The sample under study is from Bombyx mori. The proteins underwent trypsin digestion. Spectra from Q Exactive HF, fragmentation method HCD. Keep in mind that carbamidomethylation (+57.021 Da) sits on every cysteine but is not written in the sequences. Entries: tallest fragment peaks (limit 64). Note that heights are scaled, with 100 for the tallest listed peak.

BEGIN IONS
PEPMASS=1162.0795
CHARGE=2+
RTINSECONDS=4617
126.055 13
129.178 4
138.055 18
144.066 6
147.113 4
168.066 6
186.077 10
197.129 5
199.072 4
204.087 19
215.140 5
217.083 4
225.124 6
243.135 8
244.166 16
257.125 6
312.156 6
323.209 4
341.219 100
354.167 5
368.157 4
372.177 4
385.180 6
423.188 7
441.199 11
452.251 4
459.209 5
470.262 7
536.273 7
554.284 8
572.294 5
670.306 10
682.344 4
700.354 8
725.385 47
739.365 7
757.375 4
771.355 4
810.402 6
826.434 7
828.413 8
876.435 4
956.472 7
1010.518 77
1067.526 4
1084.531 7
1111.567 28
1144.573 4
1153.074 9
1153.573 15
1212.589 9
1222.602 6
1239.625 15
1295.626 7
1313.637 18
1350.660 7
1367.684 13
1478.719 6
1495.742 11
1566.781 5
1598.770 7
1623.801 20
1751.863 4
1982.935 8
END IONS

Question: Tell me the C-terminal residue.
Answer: Lysine, i.e. K.

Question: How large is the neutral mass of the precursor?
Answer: Evaluating 2 × (m/z − 1.00728) gives 2322.144 Da.

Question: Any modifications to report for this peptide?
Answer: The answer is no.

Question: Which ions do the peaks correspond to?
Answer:
ion	m/z
y3	341.219
y10	1010.518
y7	725.385
y11	1111.567
y16	1623.801
b12	1313.637
y2	244.166
prec-NH3++	1153.573
y12	1239.625
y13	1367.684
y14	1495.742
b4-H2O	441.199
b11	1212.589
prec-H2O++	1153.074
b8	828.413
b5-H2O	554.284
b6	700.354
b19	1982.935
b2	243.135
b12-H2O	1295.626
y13-NH3	1350.660
y8	826.434
b7-H2O	739.365
b9	956.472
y4	470.262
b10	1084.531
b15	1598.770
y12-NH3	1222.602
b8-H2O	810.402
y14-NH3	1478.719
QQ internal	257.125
b2-H2O	225.124
b5	572.294
a2	215.140
b3-H2O	354.167
b4	459.209
y15	1566.781
y3-H2O	323.209
y4-H2O	452.251
y17	1751.863
ES-H2O internal	199.072
y17++	876.435
b3	372.177
b6-H2O	682.344
y1	147.113
b7	757.375
ES internal	217.083

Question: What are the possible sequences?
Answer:
1. ELESLQGAQQQTPSTPSAEPPK: near certain, 99%

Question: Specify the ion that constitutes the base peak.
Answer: m/z 341.219 = y3; the last 3 residues (PPK), charge 1+.

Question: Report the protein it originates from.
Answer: KETTIN (Bmkettin, Q8T103), residues 3263 to 3284.